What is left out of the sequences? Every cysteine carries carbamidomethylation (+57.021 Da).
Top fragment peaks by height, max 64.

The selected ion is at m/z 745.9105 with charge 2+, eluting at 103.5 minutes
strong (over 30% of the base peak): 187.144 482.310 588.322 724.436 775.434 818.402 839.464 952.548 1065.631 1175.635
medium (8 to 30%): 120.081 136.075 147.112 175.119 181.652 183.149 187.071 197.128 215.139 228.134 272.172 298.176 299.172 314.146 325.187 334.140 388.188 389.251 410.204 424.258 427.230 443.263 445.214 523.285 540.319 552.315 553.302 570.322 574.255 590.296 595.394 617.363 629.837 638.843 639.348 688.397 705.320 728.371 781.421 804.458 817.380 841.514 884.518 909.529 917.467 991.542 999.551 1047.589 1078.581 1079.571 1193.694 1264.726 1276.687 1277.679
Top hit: LTTPSTW(diox)LEALVK
Reliability: less likely
Neutral mass: 1489.806 Da
Marked peaks: y1 (147.112); a2 (187.144); b2-H2O (197.128); b2 (215.139); b3-H2O (298.176); y10++ (588.322); y11-H2O++ (629.837); y11++ (638.843); y11++ M+1 (639.348); y8 (991.542); y9 (1078.581); y10 (1175.635); y11 (1276.687)

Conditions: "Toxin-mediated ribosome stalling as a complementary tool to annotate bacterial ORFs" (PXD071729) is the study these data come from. Source species: Mycobacterium tuberculosis H37Rv. Digest: trypsin. Run on Orbitrap Eclipse.